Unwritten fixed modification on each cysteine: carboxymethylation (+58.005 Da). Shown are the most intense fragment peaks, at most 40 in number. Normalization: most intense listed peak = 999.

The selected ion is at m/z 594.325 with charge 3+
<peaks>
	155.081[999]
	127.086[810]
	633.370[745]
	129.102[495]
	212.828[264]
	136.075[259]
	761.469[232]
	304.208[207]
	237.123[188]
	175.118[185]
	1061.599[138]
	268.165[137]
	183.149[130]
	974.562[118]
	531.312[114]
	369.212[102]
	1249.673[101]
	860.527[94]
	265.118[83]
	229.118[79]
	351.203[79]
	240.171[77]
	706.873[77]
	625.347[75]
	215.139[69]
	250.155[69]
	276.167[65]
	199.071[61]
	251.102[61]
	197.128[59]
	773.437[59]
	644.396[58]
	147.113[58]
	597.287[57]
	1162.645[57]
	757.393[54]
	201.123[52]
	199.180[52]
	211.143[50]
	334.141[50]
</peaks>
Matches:
* GPLTYSTSNVKPLFTR, confident, 99%
PTMs: none; Explained intensity: 78%; Bonds covered: 12 of 15; Protein: NADH-ubiquinone oxidoreductase chain 4 (ND4, E1CJB8); Residues: 416-431; Species: Callithrix jacchus; Precursor neutral mass: 1779.953 Da; Stretches of unproven order: G1-P2, P12-F14
Annotated peaks: a2 at 127.086, immonium Y at 136.075, b2 at 155.081, y1 at 175.118, PL-CO internal at 183.149, LT-H2O internal at 197.128, PL internal at 211.143, LT internal at 215.139, TY-CO internal at 237.123, a3 at 240.171, b3-H2O at 250.155, YS internal at 251.102, TY internal at 265.118, b3 at 268.165, y2 at 276.167, b4-H2O at 351.203, b4 at 369.212, y9++ at 531.312, y11++ at 625.347, y5 at 633.370, y12++ at 706.873, y13++ at 757.393, y6 at 761.469, y7 at 860.527, y8 at 974.562, y9 at 1061.599, y10 at 1162.645, y11 at 1249.673

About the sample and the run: The study covers Callithrix jacchus and Mus musculus. The study tracks how the protein composition of the postsynaptic density changes during brain development in mice (2 to 12 weeks) and common marmosets (0 to 24 months) using label-free proteomics of purified postsynaptic density fractions. This dataset holds a single marmoset brain run, so it supports no within-dataset comparison. Conditions of this sample: health: normal; time: adult; extract: postsynaptic density fraction. The digesting enzyme was trypsin. Spectra from Q Exactive HF-X, fragmentation method HCD.